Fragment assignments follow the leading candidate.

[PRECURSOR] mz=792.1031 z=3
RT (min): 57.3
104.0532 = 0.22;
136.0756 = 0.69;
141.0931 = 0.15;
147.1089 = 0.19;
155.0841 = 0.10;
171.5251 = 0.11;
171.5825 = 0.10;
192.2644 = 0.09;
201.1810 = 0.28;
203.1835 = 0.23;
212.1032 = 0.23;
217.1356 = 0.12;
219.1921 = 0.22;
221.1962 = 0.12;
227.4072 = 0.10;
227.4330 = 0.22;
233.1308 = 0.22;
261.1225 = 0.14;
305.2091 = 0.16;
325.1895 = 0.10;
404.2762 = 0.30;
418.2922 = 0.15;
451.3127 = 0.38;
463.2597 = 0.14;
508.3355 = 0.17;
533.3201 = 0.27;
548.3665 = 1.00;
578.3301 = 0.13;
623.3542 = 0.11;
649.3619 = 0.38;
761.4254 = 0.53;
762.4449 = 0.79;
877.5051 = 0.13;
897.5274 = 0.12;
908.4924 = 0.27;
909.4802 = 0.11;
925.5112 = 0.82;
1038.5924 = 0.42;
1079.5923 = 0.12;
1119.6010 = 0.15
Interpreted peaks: 451.31 [y1 +K[iTRAQ8plex]] | 548.37 [y2 +P] | 877.51 [y5 +DDV] | 404.28 [b1 +[iTRAQ8plex]-V] | 578.33 [b2 +C[Propionamide]] | 649.36 [b3 +A] | 762.44 [b4 +L] | 925.51 [b5 +Y] | 1038.59 [b6 +I] | 104.05 [imm. M] | 136.08 [imm. Y] | 305.21 [tag ion]
Peptide: [iTRAQ8plex]-VC[Propionamide]ALYIMAGTVDDVPK[iTRAQ8plex]
Conf.: 90%
Also possible: none
Precursor error: -1.0 ppm; Intensity explained: 53%; Bonds covered: 9 of 15; Measured neutral mass: 2373.287 Da

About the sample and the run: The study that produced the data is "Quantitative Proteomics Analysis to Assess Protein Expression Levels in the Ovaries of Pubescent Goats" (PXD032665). The analysed material came from Capra hircus. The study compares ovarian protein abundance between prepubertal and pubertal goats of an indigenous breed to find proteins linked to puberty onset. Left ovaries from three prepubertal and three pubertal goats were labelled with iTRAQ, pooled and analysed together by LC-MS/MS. The sample: strain: Anhui white goat; material: ovary; itraq mix: prepubertal and pubertal ovaries. For digestion, trypsin was used. The mass spectrometer used for acquisition was Q Exactive HF.